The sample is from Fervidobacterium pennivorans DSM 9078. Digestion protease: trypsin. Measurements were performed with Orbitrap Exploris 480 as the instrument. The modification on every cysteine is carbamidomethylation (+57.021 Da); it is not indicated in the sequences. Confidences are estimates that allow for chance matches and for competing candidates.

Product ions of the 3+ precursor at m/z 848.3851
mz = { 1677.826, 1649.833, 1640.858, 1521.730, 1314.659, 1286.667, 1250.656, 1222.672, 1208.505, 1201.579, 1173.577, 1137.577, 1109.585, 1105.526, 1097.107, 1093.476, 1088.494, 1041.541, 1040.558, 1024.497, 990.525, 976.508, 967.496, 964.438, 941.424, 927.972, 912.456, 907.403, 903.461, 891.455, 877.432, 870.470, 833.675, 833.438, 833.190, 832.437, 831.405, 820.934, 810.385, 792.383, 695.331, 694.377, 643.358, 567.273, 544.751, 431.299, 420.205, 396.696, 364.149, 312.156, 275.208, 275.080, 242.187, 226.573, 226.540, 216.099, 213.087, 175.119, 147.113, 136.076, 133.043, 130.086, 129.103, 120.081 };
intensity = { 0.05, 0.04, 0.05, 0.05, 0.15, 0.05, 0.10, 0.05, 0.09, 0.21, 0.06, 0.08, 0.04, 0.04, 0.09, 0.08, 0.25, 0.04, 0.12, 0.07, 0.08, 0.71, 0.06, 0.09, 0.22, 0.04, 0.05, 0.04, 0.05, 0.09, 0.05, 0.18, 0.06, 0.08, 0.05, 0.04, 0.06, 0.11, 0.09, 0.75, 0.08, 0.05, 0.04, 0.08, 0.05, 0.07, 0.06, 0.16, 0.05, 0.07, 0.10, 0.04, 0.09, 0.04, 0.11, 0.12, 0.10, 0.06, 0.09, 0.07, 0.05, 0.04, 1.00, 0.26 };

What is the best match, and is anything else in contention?
SQGDIKYVVCNADEGDPGAFMNR [99%]

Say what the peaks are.
175.119 -> y1 +R; 420.205 -> y3 +MN; 567.273 -> y4 +F; 695.331 -> y6 +GA; 907.403 -> y8 +DP; 964.438 -> y9 +G; 1093.476 -> y10 +E; 1208.505 -> y11 +D; 216.099 -> b2 +SQ; 792.383 -> b7; 396.696 -> b7(2+); 891.455 -> b8 +V; 990.525 -> b9 +V; 120.081 -> imm F; 133.043 -> imm C(cam); 136.076 -> imm Y

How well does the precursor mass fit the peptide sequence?
Theory gives m/z 848.3812; the error is then +4.6 ppm.